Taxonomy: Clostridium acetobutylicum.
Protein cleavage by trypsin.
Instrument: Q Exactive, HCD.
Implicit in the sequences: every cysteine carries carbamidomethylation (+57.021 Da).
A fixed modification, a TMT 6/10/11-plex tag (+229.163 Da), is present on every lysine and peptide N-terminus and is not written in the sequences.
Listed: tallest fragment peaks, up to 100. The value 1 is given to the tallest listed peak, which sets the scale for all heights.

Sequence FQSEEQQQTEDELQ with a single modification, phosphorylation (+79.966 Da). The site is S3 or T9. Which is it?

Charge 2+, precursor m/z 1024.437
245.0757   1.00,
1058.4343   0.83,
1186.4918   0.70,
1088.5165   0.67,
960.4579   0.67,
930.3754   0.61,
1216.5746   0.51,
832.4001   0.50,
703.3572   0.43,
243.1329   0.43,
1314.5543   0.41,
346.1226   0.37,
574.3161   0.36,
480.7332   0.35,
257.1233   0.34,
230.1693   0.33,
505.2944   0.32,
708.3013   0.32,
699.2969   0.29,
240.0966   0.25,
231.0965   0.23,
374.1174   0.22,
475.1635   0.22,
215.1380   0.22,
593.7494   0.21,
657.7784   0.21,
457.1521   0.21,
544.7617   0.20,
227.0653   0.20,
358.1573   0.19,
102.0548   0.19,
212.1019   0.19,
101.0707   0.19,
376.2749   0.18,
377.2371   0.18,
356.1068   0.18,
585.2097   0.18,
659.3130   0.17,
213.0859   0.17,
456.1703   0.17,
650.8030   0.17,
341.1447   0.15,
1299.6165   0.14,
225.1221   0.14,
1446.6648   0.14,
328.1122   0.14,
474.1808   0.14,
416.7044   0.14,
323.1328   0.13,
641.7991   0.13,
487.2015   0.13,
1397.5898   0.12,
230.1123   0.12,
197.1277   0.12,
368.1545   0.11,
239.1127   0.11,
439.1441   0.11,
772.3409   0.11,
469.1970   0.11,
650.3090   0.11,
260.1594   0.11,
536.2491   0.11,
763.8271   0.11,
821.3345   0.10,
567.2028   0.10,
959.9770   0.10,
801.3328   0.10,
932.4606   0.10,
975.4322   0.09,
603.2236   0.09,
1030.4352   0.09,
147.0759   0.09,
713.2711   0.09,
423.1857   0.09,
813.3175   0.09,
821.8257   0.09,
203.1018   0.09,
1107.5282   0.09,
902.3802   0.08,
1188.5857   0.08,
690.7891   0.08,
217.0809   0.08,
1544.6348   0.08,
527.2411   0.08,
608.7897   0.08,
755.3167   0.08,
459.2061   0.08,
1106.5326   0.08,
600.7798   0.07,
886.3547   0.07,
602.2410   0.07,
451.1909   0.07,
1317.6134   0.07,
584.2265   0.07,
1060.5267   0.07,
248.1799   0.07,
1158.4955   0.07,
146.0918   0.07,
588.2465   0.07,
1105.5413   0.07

b5+ at 930.3754, b6+ at 1058.4343 and b7+ at 1186.4918 can be matched with the modification on S3, but not with it on T9. FQS(ph)EEQQQTEDELQ, modified at S3.

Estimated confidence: 99%
Explained peaks:
- 101.0707: Q immonium
- 102.0548: E immonium
- 147.0759: y1+
- 230.1693: whole tag
- 243.1329: y2-NH3+
- 260.1594: y2+
- 328.1122: int TED-H2O
- 346.1226: int TED
- 356.1068: int EDE-H2O
- 358.1573: int DEL
- 374.1174: int EDE
- 377.2371: b1+
- 474.1808: int QTED
- 475.1635: int TEDE
- 487.2015: y4-NH3+
- 505.2944: b2+
- 574.3161: b3-H3PO4+
- 703.3572: b4-H3PO4+
- 801.3328: b4+
- 832.4001: b5-H3PO4+
- 902.3802: a5+
- 930.3754: b5+
- 960.4579: b6-H3PO4+
- 1030.4352: a6+
- 1058.4343: b6+
- 1088.5165: b7-H3PO4+
- 1158.4955: a7+
- 1186.4918: b7+
- 1216.5746: b8-H3PO4+
- 1314.5543: b8+
- 1317.6134: b9-H3PO4+
- 1397.5898: b9-H2O+
- 1446.6648: b10-H3PO4+
- 1544.6348: b10+